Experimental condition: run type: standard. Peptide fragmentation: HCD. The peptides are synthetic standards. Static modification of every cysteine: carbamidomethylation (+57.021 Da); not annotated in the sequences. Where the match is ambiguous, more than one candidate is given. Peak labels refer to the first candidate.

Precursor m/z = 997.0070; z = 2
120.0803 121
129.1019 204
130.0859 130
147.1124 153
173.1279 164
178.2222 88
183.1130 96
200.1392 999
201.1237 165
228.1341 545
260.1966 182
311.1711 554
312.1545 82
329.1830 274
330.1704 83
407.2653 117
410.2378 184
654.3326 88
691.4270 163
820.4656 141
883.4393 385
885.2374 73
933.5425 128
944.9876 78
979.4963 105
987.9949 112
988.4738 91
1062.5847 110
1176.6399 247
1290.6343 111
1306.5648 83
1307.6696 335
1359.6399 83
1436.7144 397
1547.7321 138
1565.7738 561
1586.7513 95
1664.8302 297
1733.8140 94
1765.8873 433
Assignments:
147.11: y1 +K
260.20: y2 +L
407.27: y3 +F
691.43: y5 +RQ
820.47: y6 +E
933.54: y7 +L
1062.58: y8 +E
1176.64: y9 +N
1307.67: y10 +M
654.33: y10++
1436.71: y11 +E
1565.77: y12 +E
1664.83: y13 +V
1765.89: y14 +T
883.44: y14++
228.13: b2 +NI
329.18: b3 +T
1586.75: b13
1733.81: b14 +F
129.10: y1-H2O
130.09: y1-NH3
1290.63: y10-NH3
1547.73: y12-H2O
311.17: b3-H2O
312.15: b3-NH3
410.24: b4-H2O
200.14: a2
987.99: prec-H2O++
988.47: prec-NH3++
173.13: TV-CO internal
183.11: TV-H2O internal
201.12: TV internal
120.08: immonium F
Proposed peptide: NITVEEMNELERQFLK
Confidence: 99%
Runners-up: nothing close
Modifications: none
Calculated mass: 1991.9986 Da
Bonds covered: 13 of 15
Observed mass: 1991.999 Da